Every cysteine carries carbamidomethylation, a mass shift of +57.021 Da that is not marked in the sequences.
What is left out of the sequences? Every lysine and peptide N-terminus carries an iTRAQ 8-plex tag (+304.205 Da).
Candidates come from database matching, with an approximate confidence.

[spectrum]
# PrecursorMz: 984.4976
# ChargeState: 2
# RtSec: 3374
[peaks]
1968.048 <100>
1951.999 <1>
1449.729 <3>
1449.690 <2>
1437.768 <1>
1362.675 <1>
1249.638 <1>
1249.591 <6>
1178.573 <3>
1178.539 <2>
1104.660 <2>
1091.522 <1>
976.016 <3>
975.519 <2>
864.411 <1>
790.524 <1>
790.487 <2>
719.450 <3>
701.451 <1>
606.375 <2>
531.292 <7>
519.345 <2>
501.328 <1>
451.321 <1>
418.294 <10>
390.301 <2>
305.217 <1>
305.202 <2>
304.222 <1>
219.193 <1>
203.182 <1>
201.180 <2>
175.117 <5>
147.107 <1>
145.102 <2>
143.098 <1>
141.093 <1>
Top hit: LTSLASNLMSDLQDR - 99%
Molecular formula: C75[13C]7H142N23[15N]O29S; Intensity explained: 86%; Bonds covered: 9 of 14; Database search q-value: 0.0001; From protein: Arf-GAP domain-containing protein (Ahy_A01g004093, A0A445EVC7); Location: 342-356; Species: Arachis hypogaea; Residues whose order the peaks leave open: N7-L8, M9-D11, L12-D14
Peak identities:
1968.048,precursor
418.294,b1
531.292,y4
1249.591,y11
175.117,y1
976.016,precursor-NH3²⁺
719.450,b4
790.487,b5
606.375,b3
975.519,precursor-H2O²⁺
1449.690,y13
1104.660,b8
519.345,b2
390.301,a1
1178.539,y10
501.328,b2-H2O
1362.675,y12
701.451,b4-H2O
1437.768,b11
1091.522,y9

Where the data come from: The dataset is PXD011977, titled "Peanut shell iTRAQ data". The material is from Arachis hypogaea. Recorded for this sample: run type: fraction series; material: shell; extract: high-pH reversed-phase peptide fraction; itraq channels: mixed treatment conditions. The digestion used trypsin. Data were collected on TripleTOF 5600.